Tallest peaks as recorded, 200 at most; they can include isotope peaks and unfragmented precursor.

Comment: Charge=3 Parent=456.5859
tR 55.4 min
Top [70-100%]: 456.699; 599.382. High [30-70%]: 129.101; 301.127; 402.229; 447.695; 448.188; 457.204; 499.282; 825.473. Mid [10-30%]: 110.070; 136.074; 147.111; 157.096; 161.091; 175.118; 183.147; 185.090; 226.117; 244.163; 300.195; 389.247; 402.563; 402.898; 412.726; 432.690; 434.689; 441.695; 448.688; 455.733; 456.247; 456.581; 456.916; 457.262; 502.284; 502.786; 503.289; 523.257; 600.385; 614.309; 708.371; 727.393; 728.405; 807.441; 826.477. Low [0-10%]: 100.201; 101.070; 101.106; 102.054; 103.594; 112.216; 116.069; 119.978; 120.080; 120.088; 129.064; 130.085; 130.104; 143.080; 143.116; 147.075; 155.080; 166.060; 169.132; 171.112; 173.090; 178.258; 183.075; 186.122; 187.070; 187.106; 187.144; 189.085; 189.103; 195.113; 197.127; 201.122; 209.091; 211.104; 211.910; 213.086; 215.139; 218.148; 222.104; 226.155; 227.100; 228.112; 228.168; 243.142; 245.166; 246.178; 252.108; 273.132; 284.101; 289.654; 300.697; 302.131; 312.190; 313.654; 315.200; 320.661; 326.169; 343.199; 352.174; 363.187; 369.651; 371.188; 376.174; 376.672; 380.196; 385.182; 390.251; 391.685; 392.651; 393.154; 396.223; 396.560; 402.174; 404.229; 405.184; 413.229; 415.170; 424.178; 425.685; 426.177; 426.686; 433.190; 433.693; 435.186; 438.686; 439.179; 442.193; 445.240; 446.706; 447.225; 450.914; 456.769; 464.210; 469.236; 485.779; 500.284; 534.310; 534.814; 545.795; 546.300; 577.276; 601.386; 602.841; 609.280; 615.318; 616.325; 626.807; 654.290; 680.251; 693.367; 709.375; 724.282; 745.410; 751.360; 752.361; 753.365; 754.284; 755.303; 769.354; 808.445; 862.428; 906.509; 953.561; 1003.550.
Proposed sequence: YHNKPEPLTLR
Est. probability: 0.99
Competing matches: none
Mods: none
Formula: C62H98N18O17
Theoretical neutral mass: 1366.7357 Da
Precursor mass error: +0.1 ppm
Matched intensity: 25%
Neutral mass: 1366.736 Da
Residues the ladder does not order: P7-L8, T9-L10
Annotation: 101.106 is immonium K, 102.054 is immonium E, 110.070 is immonium H, 136.074 is immonium Y, 175.118 is y1, 186.122 is y3-18^2, 273.132 is a2, 300.195 is y5^2, 300.697 is y5^2 13C, 301.127 is b2, 302.131 is b2 13C, 312.190 is int(PLT), 320.661 is b5^2, 376.174 is b6-18^2, 376.672 is b6-18^2 13C, 385.182 is b6^2, 389.247 is y3, 390.251 is y3 13C, 415.170 is b3, 456.581 is p^3, 456.916 is p^3 13C, 469.236 is int(NKPE), 534.310 is y9^2, 534.814 is y9^2 13C, 599.382 is y5, 600.385 is y5 13C, 601.386 is y5 13C2, 602.841 is y10^2, 769.354 is b6, 825.473 is y7, 826.477 is y7 13C
Likely co-fragmented peptide: SPLDPSAPK, 2+, precursor 456.24. Ions: 147.111 is y1, 185.090 is b2, 244.163 is y2, 315.200 is y3, 402.229 is y4, 499.282 is y5, 614.309 is y6, 727.393 is y7

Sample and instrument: The sample: organism: Saccharomyces cerevisiae. Proteins were digested with trypsin. Fragmentation type: HCD.